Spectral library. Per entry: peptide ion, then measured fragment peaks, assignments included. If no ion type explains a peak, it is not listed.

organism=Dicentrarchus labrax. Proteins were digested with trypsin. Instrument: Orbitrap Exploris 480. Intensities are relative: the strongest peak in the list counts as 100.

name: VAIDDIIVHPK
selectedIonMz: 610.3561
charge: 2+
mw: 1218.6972
        m/z  norm. int.         ion
===================================
    129.102          30   y(1)-H2O+
    130.086           8   y(1)-NH3+
    143.118          65       a(2)+
    147.113          18       y(1)+
    171.113          80       b(2)+
    226.155           5   y(2)-H2O+
    244.165          43       y(2)+
    284.197           7       b(3)+
    300.154           6 internal AID
    344.145          31 internal IDD
    350.218          16 internal IVH
    363.214          10   y(3)-H2O+
    381.224          47       y(3)+
    399.224           5       b(4)+
    457.231          16 internal IDDI
    480.297          19       y(4)+
    514.251          11       b(5)+
    525.306          11      y(9)++
    593.380          34       y(5)+
    627.335           9       b(6)+
    706.461          22       y(6)+
    821.489          40       y(7)+
    936.514         100       y(8)+
   1049.599          39       y(9)+
   1120.639          16      y(10)+
$$$$
Reliability: 99%

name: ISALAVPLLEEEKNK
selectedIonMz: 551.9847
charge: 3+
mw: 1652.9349
        m/z  norm. int.         ion
===================================
    129.102          12   y(1)-H2O+
    130.086           2   y(1)-NH3+
    131.082           3      y(2)++
    143.118          10 internal AV-CO
    147.113           4       y(1)+
    157.134          13 internal AL-CO
    159.077           5 internal SA
    171.113           4 internal AV
    173.129          26       a(2)+
    183.113          16   b(2)-H2O+
    183.149          18 internal PL-CO
    185.129          25 internal AL
    199.181           2 internal LL-CO
    201.124          18       b(2)+
    211.145          15 internal PL
    227.176           1 internal LL
    240.135           3 internal EK-H2O
    254.150          19   b(3)-H2O+
    256.166          33 internal ALA
    258.146           2 internal EK
    261.156           6       y(2)+
    272.161          26       b(3)+
    284.196           3 internal LAV
    324.228           5 internal PLL
    343.198          34 internal SALA
    355.237           3 internal ALAV
    389.251           4       y(3)+
    445.236           2      y(7)++
    453.268           4 internal PLLE
    501.229           1 internal EEKN
    501.773           3      y(8)++
    518.298           4       y(4)+
    541.305           2  y(9)-H2O++
    550.304          52      y(9)++
    555.350           2       b(6)+
    582.313           4 internal PLLEE
    599.839           9     y(10)++
    635.360           4     y(11)++
    647.337           8       y(5)+
    691.900           2     y(12)++
    711.359           6 internal PLLEEE
    758.371           2   y(6)-H2O+
    776.379          13       y(6)+
    889.464          18       y(7)+
   1002.547           9       y(8)+
   1081.591           4   y(9)-H2O+
   1082.580           6   y(9)-NH3+
   1099.601         100       y(9)+
   1198.671           7      y(10)+
   1269.707           6      y(11)+
$$$$
Reliability: 99%

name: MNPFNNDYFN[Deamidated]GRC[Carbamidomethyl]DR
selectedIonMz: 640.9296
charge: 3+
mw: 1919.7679
        m/z  norm. int.         ion
===================================
    120.081          30       imm F
    133.043          16  imm C(cam)
    136.075          16       imm Y
    157.109           9   y(1)-H2O+
    175.119          47       y(1)+
    217.082          54  y(3)-NH3++
    229.064          22   b(2)-NH3+
    246.091          41       b(2)+
    332.152          61      y(5)++
    359.173          13 internal NPF
    389.665          22      y(6)++
    489.187          10 internal N[Deamidated]GRC[Carbamidomethyl]
    544.730          47      y(8)++
    559.235          47    y(13)+++
    588.243          15 internal PFNND
    645.293          11   y(5)-H2O+
    659.267          24     y(10)++
    663.302          27       y(5)+
    707.778          16 y(11)-NH3++
    716.287          82     y(11)++
    718.303          11       b(6)+
    781.320          11 y(12)-NH3++
    789.823          72     y(12)++
    829.833          15 y(13)-NH3++
    838.348         100     y(13)++
    895.373           8     y(14)++
    895.876          11 y(14)++ isotope
$$$$
Reliability: 99%

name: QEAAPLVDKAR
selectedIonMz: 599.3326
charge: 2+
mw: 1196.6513
        m/z  norm. int.         ion
===================================
    141.103           1 internal AP-CO
    158.092           1   y(1)-NH3+
    169.097           2 internal AP
    175.119          12       y(1)+
    183.149           8 internal PL-CO
    211.144           5 internal PL
    230.114          12       a(2)+
    240.098          11   b(2)-H2O+
    241.081           9   b(2)-NH3+
    246.156           2       y(2)+
    258.109          15       b(2)+
    310.215           1 internal PLV
    311.135          11   b(3)-H2O+
    312.119          31   b(3)-NH3+
    315.167           1 internal DKA
    329.145          14       b(3)+
    351.220           1      y(6)++
    374.251          17       y(3)+
    382.172          14   b(4)-H2O+
    383.156           6   b(4)-NH3+
    399.746          31      y(7)++
    400.183           4       b(4)+
    425.238           3 internal PLVD
    435.264           5      y(8)++
    470.783           2      y(9)++
    480.204           2   b(5)-NH3+
    489.279          10       y(4)+
    535.301           1     y(10)++
    588.348          15       y(5)+
    590.328          40 parent-H2O++
    701.432          10       y(6)+
    781.462           4   y(7)-NH3+
    798.484         100       y(7)+
    806.408           2   b(8)-H2O+
    869.521          19       y(8)+
    923.528           1   y(9)-NH3+
    940.558          37       y(9)+
   1069.602           5      y(10)+
$$$$
Reliability: 99%